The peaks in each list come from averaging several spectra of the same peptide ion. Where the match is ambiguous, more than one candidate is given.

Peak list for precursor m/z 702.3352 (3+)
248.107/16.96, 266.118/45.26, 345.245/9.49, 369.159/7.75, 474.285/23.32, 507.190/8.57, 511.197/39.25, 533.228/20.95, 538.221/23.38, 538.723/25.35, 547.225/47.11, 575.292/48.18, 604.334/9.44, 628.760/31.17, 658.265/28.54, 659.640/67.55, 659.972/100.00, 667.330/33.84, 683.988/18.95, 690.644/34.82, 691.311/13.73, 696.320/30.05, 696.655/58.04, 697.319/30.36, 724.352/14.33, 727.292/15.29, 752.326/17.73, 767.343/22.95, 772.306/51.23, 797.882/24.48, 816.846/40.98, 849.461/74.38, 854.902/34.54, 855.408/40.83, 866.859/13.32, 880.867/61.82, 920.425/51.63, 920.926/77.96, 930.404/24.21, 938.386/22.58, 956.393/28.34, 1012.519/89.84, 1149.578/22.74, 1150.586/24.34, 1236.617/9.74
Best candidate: GAHMNFNPSHYFVEEVVK
Est. probability: 99%
Other candidates: n/a
Molecular formula: C96H137N25O27S
Explained intensity: 84%
Bonds covered: 13 of 17
Protein match: Sucrose-phosphate synthase (SPS, P31927)
Protein's organism: Zea mays
Stretches of unproven order: G1-A2, F12-E14, V17-K18
Peak assignments:
248.107/16.96 (b3-H2O), 266.118/45.26 (b3), 345.245/9.49 (y3), 369.159/7.75 (?), 474.285/23.32 (y4), 507.190/8.57 (int. MNFN), 511.197/39.25 (b5), 533.228/20.95 (?), 538.221/23.38 (b10-H2O²⁺), 538.723/25.35 (b10-NH3²⁺), 547.225/47.11 (b10²⁺), 575.292/48.18 (y9²⁺), 604.334/9.44 (?), 628.760/31.17 (b11²⁺), 658.265/28.54 (b6), 659.640/67.55 (y16³⁺), 659.972/100.00 (y16³⁺ iso1), 667.330/33.84 (y11²⁺), 683.988/18.95 (?), 690.644/34.82 (?), 691.311/13.73 (?), 696.320/30.05 (parent-H2O³⁺), 696.655/58.04 (parent-NH3³⁺), 697.319/30.36 (?), 724.352/14.33 (y12²⁺), 727.292/15.29 (?), 752.326/17.73 (?), 767.343/22.95 (?), 772.306/51.23 (b7), 797.882/24.48 (y13²⁺), 816.846/40.98 (?), 849.461/74.38 (y7), 854.902/34.54 (y14²⁺), 855.408/40.83 (y14²⁺ iso1), 866.859/13.32 (?), 880.867/61.82 (b15²⁺), 920.425/51.63 (y15²⁺), 920.926/77.96 (y15²⁺ iso1), 930.404/24.21 (b16²⁺), 938.386/22.58 (b9-H2O), 956.393/28.34 (b9), 1012.519/89.84 (y8), 1149.578/22.74 (y9), 1150.586/24.34 (y9 iso1), 1236.617/9.74 (y10)

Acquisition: Species: Zea mays. Ions fragmented via CID.